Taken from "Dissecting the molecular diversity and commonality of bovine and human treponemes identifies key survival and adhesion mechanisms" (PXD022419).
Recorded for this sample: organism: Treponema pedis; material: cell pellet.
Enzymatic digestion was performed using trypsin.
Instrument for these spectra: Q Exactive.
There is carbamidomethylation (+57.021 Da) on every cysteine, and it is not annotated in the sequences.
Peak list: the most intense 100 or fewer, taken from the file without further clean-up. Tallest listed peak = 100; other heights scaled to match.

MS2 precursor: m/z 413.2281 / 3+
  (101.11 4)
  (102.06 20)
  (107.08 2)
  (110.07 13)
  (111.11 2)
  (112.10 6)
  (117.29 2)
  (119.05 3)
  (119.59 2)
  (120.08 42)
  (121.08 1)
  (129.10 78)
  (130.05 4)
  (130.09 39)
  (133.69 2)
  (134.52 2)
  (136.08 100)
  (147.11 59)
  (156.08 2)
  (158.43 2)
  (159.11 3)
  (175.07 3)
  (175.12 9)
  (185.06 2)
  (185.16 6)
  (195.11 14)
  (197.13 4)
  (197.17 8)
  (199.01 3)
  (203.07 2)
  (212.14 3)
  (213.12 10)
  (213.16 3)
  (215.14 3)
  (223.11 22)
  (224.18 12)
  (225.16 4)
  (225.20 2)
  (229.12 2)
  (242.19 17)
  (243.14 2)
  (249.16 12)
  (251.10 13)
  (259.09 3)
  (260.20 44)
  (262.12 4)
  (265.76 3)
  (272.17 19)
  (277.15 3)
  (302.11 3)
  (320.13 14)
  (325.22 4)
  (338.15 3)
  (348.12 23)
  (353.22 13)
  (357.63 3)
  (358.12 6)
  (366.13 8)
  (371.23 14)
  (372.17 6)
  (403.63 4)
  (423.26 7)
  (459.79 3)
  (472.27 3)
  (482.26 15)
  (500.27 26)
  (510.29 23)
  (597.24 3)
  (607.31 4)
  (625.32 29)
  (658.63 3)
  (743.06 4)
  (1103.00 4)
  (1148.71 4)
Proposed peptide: KLEELDSYIK, probability 99%
Chemical formula: C56H92N12O19
Theoretical neutral mass: 1236.6602 Da
Precursor mass error: +1.9 ppm
Precursor neutral mass: 1236.662 Da
Residues the ladder does not order: K1-L2
What each peak is:
136.08 Y immonium
129.10 y1-H2O
147.11 y1
260.20 y2
130.09 y1-NH3
625.32 y5
500.27 b4
348.12 int. DSY-H2O
510.29 y4
223.11 int. SY-CO
102.06 E immonium
242.19 b2
482.26 b4-H2O
371.23 b3
353.22 b3-H2O
251.10 int. SY
249.16 int. YI-CO
224.18 b2-H2O
366.13 int. DSY
423.26 y3
372.17 int. LEE
225.16 b2-NH3
607.31 y5-H2O
101.11 a1
175.07 int. DS-CO
215.14 int. LE-CO
259.09 int. EE
277.15 int. YI
243.14 int. LE
229.12 int. LD
203.07 int. DS
185.06 int. DS-H2O